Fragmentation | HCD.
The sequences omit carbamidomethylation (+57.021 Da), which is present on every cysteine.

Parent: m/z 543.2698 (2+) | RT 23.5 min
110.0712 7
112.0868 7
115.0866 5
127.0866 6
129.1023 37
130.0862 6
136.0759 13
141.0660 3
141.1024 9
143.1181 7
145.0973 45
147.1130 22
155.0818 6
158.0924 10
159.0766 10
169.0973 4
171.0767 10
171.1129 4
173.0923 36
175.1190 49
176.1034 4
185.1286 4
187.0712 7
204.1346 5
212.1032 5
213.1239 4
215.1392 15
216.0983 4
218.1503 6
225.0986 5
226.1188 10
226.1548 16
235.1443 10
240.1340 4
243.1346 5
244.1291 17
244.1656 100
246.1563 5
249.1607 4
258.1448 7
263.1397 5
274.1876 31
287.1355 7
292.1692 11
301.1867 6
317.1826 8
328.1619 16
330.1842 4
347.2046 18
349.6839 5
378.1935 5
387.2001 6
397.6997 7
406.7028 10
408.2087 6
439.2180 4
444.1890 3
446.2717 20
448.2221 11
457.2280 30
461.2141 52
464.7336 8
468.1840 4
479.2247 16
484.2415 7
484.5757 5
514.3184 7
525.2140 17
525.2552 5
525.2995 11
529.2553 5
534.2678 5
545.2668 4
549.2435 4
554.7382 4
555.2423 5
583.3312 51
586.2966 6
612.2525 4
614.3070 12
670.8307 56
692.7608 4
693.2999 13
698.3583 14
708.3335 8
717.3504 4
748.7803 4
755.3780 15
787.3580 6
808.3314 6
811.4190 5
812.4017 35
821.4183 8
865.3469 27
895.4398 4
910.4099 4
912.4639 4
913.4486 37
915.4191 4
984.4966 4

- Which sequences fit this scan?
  {"TATGGN(deam)HVTAR": "very high, 99%"}

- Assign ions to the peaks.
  {"y1": 175.1190, "y2": 246.1563, "y3": 347.2046, "y4": 446.2717, "y5": 583.3312, "y5²⁺": 292.1692, "y6": 698.3583, "y6²⁺": 349.6839, "y7": 755.3780, "y7²⁺": 378.1935, "y8": 812.4017, "y8²⁺": 406.7028, "y9": 913.4486, "y9²⁺": 457.2280, "b2": 173.0923, "y1-NH3": 158.0924, "y8-H2O²⁺": 397.6997, "y9-H2O": 895.4398, "y9-H2O²⁺": 448.2221, "b2-H2O": 155.0818, "a2": 145.0973, "p-H2O²⁺": 534.2678, "int. TGG": 216.0983, "int. ATGG": 287.1355, "H immonium": 110.0712, "R-NH3 immonium": 112.0868}

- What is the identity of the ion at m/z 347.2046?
  The ion at m/z 347.2046 is y3, corresponding to the last 3 residues (TAR), charge 1+.

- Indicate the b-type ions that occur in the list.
  b2.